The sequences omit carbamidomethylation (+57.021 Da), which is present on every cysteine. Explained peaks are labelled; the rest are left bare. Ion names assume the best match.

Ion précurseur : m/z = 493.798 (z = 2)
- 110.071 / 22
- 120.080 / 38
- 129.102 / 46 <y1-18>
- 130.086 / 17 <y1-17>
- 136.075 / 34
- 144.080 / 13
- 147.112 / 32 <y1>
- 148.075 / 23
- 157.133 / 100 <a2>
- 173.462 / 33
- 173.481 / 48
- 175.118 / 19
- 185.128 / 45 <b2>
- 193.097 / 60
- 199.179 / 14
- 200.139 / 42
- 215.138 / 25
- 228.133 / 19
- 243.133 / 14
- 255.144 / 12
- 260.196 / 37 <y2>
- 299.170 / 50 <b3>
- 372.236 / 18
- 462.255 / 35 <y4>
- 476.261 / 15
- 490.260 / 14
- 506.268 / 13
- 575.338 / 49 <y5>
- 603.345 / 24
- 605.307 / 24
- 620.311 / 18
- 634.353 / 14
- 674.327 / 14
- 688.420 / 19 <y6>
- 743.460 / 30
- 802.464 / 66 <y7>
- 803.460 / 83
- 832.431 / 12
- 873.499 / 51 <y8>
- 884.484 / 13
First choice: IANIISDIK
Est. probability: 99%
Molecular formula: C44H79N11O14
Monoisotopic mass: 985.5808 Da
Bonds covered: 7 of 8
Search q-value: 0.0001
Neutral mass: 985.581 Da
Order not shown by the fragments: S6-D7

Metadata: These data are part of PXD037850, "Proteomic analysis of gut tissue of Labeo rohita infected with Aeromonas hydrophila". Taxon: Labeo rohita. Experimental condition: material: intestine tissue; treatment: vehicle (PBS injection); time: 48 hours post infection. Cleavage enzyme: trypsin. Fragmentation was carried out by HCD, with Orbitrap Fusion as the instrument.